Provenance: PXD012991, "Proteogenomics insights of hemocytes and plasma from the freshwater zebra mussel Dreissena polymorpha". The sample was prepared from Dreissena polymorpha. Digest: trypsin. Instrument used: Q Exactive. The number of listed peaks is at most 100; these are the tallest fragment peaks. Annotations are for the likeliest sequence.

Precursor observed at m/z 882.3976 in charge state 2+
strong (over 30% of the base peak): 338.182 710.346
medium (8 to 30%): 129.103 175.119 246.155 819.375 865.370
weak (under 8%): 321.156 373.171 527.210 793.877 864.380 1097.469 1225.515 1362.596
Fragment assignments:
175.119 y1
246.155 y2
819.375 y7
1097.469 y9
1225.515 y10
1362.596 y11
Best match: KLC[+57.0215]HQYDGIC[+57.0215]QDAR
Probability: 90%
PTMs: carbamidomethylation on C3 and carbamidomethylation on C10
Molecular formula: C72H114N24O24S2
Bond coverage: 6 of 13
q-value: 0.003
Source protein: Uncharacterized protein (DPMN_071989, A0A9D4BW61)
Protein positions: 27-40
Species: Dreissena polymorpha
Stretches of unproven order: K1-C3, Y6-D7, G8-D12